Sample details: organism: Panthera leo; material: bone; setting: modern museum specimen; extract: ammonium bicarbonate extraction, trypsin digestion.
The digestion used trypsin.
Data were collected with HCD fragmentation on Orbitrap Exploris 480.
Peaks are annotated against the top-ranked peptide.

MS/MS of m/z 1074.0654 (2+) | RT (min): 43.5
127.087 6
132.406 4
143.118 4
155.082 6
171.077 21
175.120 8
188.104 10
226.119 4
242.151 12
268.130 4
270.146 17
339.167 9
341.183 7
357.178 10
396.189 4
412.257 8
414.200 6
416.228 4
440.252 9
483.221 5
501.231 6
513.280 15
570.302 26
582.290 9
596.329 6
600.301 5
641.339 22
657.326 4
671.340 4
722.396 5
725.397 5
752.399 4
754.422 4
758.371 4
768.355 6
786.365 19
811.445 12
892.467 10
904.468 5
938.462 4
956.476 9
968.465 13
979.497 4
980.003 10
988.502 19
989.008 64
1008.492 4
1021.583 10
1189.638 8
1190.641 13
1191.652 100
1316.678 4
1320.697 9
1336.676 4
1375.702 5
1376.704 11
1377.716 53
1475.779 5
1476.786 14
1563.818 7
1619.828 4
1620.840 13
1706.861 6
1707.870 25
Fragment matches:
  127.087 internal-GP-CO
  143.118 a2+
  155.082 internal-GP
  171.077 internal-P(ox)G
  175.120 y1+
  226.119 internal-AGP
  242.151 internal-GIA
  268.130 internal-P(ox)GP
  270.146 internal-P(ox)GV
  339.167 internal-AGPP(ox)
  341.183 b4+
  357.178 internal-P(ox)GVS
  412.257 a5+
  414.200 internal-P(ox)GVSG
  416.228 y4+
  440.252 b5+
  501.231 internal-P(ox)GVSGS
  513.280 y5+
  570.302 y6+
  596.329 y13++
  641.339 y7+
  671.340 b8+
  752.399 b9-H2O+
  754.422 y8+
  811.445 y9+
  938.462 b11-H2O+
  956.476 b11+
  980.003 y22-H2O++
  989.008 y22++
  1021.583 y11+
  1191.652 y13+
  1320.697 y14+
  1336.676 b15+
  1375.702 b16-H2O+
  1377.716 y15+
  1476.786 y16+
  1563.818 y17+
  1620.840 y18+
  1707.870 y19+
Sequences that fit:
1. GLP(ox)GVSGSVGEP(ox)GPLGIAGPP(ox)GAR: 0.70